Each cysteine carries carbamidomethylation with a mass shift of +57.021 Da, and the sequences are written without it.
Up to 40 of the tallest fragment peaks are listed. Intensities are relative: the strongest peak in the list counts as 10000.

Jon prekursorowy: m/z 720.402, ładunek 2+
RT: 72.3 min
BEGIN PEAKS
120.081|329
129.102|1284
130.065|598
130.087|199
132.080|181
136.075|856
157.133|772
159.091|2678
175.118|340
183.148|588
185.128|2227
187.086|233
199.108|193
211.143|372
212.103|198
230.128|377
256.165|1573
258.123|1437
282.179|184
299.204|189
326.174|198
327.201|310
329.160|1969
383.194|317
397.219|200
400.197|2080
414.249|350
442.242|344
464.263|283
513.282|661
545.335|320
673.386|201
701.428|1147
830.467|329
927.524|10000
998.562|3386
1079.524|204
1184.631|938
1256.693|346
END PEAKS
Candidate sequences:
- IAAWAPEGVAVVTR - 0.99
Mods: none
Cleavages seen: 8 of 13
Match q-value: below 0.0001
Source protein: Ribosome biogenesis GTPase YqeH (yqeH, A0AAX1K293)
Species: Streptococcus mutans
Neutral mass: 1438.789 Da
Residues the ladder does not order: I1-A2, G8-V9, A10-T13
Fragment ions:
y1	175.12
y5	545.34
y7	701.43
y8	830.47
y9	927.52
y9++	464.26
y10	998.56
y11	1184.63
b2	185.13
b3	256.17
b4	442.24
b5	513.28
a2	157.13
a4	414.25
internal AW-CO	230.13
internal AW	258.12
internal GVAV	327.20
internal AAW	329.16
internal PEGV	383.19
internal AAWA	400.20
imm(W)	159.09

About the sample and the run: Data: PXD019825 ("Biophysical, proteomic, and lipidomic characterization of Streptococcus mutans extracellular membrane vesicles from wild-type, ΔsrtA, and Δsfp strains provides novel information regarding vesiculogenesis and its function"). Sample from Streptococcus mutans serotype C. Sample conditions: material: cytoplasmic membrane; medium: Terleckyj defined medium; genotype: srtA deletion. Proteins were subjected to digestion with trypsin. The instrument used was Q Exactive HF.